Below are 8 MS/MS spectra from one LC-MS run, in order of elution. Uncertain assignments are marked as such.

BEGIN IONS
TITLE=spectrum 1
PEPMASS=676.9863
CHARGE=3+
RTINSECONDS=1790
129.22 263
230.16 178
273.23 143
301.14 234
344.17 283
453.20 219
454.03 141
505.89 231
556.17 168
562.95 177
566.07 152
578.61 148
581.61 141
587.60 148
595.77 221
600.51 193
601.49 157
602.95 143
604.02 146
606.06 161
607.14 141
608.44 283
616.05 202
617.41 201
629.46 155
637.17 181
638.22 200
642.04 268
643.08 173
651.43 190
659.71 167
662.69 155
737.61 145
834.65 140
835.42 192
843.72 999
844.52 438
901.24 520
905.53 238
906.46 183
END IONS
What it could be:
- [+43.0058]-YHPDKNPDNPEAADKFK [0.35]
Peak identities: y5 = 608.44 | y8 = 905.53 | y8++ = 453.20 | y13++ = 737.61 | y15++ = 843.72 | b2 = 344.17 | b4 = 556.17 | b8++ = 505.89 | y1-H2O = 129.22 | b9++ or y15+++ = 562.95

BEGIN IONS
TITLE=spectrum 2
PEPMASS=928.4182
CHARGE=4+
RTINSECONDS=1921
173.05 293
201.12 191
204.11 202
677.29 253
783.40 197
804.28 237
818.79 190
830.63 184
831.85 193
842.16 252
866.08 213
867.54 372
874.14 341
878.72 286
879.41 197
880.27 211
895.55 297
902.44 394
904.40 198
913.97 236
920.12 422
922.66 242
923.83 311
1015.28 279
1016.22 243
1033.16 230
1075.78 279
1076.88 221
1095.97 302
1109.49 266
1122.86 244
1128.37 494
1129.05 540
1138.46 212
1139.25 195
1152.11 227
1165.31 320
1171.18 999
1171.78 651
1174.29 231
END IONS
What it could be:
- AEGAGTEEEGT[+79.9663]PKESEPQAAADATEVKESTEEKPK [0.60]
- AEGAGT[+79.9663]EEEGTPKESEPQAAADATEVKESTEEKPK [0.10]
- AEGAGTEEEGTPKES[+79.9663]EPQAAADATEVKESTEEKPK [0.10]
Peak identities for the first candidate: y10 = 1174.29 | y17++ = 902.44 | y19++ = 1015.28 | y21++ = 1122.86 | y31+++ = 1128.37 | y33+++ = 1171.18 | b2 = 201.12 | b9 = 874.14 | b16++ = 842.16 | a2 = 173.05 | b22-H2O++ or y30+++ = 1109.49 | p-H2O++++ = 923.83

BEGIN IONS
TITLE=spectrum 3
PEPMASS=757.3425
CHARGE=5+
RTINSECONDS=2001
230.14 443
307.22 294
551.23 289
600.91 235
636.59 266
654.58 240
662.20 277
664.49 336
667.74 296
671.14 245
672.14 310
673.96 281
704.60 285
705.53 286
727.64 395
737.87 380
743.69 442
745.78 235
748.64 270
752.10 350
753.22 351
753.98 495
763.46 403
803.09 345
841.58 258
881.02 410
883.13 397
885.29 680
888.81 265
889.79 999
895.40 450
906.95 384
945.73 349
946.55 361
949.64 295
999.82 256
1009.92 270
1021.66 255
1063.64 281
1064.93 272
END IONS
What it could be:
- TQSIYDDKN[+0.9840]HRESNSNQC[+57.0215]VYAAHNSVVIDEC[+57.0215]K [0.30]
- TQSIYDDKNHRESN[+0.9840]SNQC[+57.0215]VYAAHNSVVIDEC[+57.0215]K [0.30]
- TQSIYDDKNHRESNSN[+0.9840]QC[+57.0215]VYAAHNSVVIDEC[+57.0215]K [0.15]
Peak identities for the first candidate: y2 = 307.22 | y4 = 551.23 | y5 = 664.49 | y6 = 763.46 | y8 = 949.64 | y9 = 1063.64 | y10++ = 600.91 | y11++ = 636.59 | y12++ = 672.14 | y15++ = 883.13 | b2 = 230.14 | b17++ = 1009.92 | b17+++ = 673.96 | b24+++ or b16++ = 945.73 | p-H2O^5 = 753.98

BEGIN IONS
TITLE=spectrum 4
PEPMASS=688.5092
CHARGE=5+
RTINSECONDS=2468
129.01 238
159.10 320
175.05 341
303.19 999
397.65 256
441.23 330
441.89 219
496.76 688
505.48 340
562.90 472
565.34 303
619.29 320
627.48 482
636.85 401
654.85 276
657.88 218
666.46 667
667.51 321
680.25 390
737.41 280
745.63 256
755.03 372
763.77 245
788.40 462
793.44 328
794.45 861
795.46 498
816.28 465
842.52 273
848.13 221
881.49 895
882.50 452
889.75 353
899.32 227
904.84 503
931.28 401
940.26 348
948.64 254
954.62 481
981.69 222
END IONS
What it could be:
- [+57.0215]-MTVAHMWFDNQIHEADTTEDQSGATFDKR [0.25]
- MTVAHM[+57.0215]WFDNQIHEADTTEDQSGATFDKR [0.10]
- MTVAH[+57.0215]MWFDNQIHEADTTEDQSGATFDKR [0.10]
- M[+57.0215]TVAHMWFDNQIHEADTTEDQSGATFDKR [0.10]
Peak identities for the first candidate: y1 = 175.05 | y2 = 303.19 | y4 = 565.34 | y5 = 666.46 | y6 = 737.41 | y7 = 794.45 | y7++ = 397.65 | y8 = 881.49 | y8++ = 441.23 | y9++ = 505.48 | y10++ = 562.90 | y11++ = 627.48 | y17++ = 954.62 | y20+++ = 755.03 | y21+++ = 793.44 | y22+++ = 842.52 | b14++ = 899.32 | Imm-W = 159.10 | y5 isotope = 667.51 | y7 isotope = 795.46 | y8 isotope = 882.50

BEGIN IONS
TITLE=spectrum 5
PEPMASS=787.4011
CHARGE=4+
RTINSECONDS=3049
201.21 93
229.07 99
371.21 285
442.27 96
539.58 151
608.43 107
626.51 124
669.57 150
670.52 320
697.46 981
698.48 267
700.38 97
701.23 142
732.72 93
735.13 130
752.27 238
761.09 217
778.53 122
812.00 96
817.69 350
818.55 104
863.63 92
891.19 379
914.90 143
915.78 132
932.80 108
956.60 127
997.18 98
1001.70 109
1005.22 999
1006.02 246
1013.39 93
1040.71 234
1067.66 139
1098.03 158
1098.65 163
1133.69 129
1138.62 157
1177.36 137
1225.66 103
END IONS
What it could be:
- [+57.0215]-RVIISAPSADAPMFVMGVNHEKYDNSLK [0.30]
Peak identities: y15++ = 891.19 | y16++ = 956.60 | y17++ = 1005.22 | y17+++ = 670.52 | y18++ = 1040.71 | y19++ = 1098.03 | y19+++ = 732.72 | y21++ = 1177.36 | y22++ = 1225.66 | b4 = 539.58 | b5 = 626.51 | b6 = 697.46 | b10 = 1067.66 | b11 = 1138.62 | b21+++ = 761.09 | b5-H2O = 608.43 | a6 = 669.57 | y14++ or y22+++ = 817.69 | b8-H2O or b16-H2O++ = 863.63 | y9 or y20++ = 1133.69 | b6 isotope = 698.48

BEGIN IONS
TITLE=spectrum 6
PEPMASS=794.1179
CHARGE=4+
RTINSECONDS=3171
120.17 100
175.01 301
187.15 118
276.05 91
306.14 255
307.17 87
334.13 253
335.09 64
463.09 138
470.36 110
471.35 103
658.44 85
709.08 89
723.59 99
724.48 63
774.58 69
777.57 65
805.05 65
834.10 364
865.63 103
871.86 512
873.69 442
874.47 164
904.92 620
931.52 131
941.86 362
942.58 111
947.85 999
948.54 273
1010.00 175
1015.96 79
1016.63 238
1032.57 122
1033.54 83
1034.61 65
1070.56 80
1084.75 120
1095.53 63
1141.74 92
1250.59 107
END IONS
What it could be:
- FWEVISDEHGIDPTGTYH[+57.0215]GDSDLQLER [0.30]
Peak identities: y1 = 175.01 | y5 = 658.44 | y9 = 1032.57 | y13++ = 774.58 | y15++ = 873.69 | y18++ = 1015.96 | y19++ = 1084.75 | y19+++ = 723.59 | y23+++ = 871.86 | y24+++ = 904.92 | y25+++ = 947.85 | b2 = 334.13 | b3 = 463.09 | a2 = 306.14 | Imm-F = 120.17 | y9 isotope = 1033.54

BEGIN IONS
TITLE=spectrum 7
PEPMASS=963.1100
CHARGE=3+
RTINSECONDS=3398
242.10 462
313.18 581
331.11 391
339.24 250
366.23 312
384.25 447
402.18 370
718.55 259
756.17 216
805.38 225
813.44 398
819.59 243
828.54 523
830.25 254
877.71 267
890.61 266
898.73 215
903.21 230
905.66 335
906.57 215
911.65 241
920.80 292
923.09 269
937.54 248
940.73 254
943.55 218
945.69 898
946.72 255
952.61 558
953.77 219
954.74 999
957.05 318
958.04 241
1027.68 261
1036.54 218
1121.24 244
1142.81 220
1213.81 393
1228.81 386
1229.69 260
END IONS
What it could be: not identified

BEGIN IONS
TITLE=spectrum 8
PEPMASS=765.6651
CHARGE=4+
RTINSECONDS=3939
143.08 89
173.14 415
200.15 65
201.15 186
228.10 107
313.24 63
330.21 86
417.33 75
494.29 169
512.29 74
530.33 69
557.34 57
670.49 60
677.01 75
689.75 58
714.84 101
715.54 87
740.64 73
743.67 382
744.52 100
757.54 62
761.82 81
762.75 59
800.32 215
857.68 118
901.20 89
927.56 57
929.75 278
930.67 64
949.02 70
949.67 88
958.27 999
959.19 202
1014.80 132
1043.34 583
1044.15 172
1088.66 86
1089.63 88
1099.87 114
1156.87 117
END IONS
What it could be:
- SITDIINIGIGGSDLGPLM[+57.0215]VTEALKPYSK [0.25]
Peak identities: y4 = 494.29 | b2 = 201.15 | b4 = 417.33 | b5 = 530.33 | b7 = 757.54 | b9 = 927.56 | y16-H2O++ = 901.20 | b5-H2O = 512.29 | a2 = 173.14

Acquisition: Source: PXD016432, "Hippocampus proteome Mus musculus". Taxon: Mus musculus. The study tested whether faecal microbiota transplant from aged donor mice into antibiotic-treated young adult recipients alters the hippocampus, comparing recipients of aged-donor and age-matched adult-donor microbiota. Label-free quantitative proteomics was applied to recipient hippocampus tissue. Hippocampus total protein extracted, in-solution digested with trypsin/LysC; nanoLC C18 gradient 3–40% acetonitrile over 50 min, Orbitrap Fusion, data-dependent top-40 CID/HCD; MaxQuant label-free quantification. Digestion: trypsin. Instrument and fragmentation method: Orbitrap Fusion ETD, HCD. Fragment masses are of low resolution, good to about 0.5 m/z.